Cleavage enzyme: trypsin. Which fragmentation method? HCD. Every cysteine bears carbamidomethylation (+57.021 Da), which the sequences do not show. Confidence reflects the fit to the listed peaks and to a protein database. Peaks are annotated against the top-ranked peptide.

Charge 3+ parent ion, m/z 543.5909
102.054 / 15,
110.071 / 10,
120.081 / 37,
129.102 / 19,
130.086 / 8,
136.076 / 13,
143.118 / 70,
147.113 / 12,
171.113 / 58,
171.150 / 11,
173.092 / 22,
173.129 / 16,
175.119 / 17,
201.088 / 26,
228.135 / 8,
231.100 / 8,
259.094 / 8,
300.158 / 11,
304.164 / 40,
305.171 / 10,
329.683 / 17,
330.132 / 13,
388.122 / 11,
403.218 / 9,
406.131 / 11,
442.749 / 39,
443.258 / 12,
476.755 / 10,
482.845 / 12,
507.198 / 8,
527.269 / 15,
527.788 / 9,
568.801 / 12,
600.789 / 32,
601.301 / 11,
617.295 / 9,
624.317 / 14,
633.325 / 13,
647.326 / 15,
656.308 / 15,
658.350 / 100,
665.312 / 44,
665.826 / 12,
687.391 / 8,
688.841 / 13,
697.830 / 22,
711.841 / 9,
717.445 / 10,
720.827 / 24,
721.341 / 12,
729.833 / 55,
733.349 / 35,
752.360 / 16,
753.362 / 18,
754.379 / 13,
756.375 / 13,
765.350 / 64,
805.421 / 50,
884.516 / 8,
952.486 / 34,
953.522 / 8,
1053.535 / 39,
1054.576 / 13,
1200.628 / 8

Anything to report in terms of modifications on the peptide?
Yes. Modification entry: oxidation on M5.

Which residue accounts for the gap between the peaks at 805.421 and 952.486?
They sit 147.065 apart, and that matches phenylalanine (F) (residue mass 147.068).

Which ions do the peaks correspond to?
175.119 is y1, 304.164 is y2, 658.350 is y5, 329.683 is y5 2+, 805.421 is y6, 403.218 is y6 2+, 952.486 is y7, 476.755 is y7 2+, 1053.535 is y8, 527.269 is y8 2+, 600.789 is y9 2+, 665.312 is y10 2+, 729.833 is y11 2+, 765.350 is y12 2+, 171.113 is b2, 300.158 is b3, 656.308 is y10-H2O 2+, 697.830 is y11-CH4SO 2+, 720.827 is y11-H2O 2+, 733.349 is y12-CH4SO 2+, 143.118 is a2, 173.092 is AE-CO internal, 201.088 is AE internal, 259.094 is EE internal, 330.132 is AEE internal, 406.131 is EEM(+15.99) internal, 102.054 is immonium E, 120.081 is immonium F

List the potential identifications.
VAEEM(+15.99)TFFPKEER
Estimated confidence: confident, 99%

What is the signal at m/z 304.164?
m/z 304.164, ion y2, the last 2 residues (ER), charge 1+.

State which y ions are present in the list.
y1, y2, y5, y6, y7, y8, y9, y10, y11 and y12.

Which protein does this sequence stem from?
Torsin-1A (TOR1A, O14656), residues 300 to 312.

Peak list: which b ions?
b2 and b3.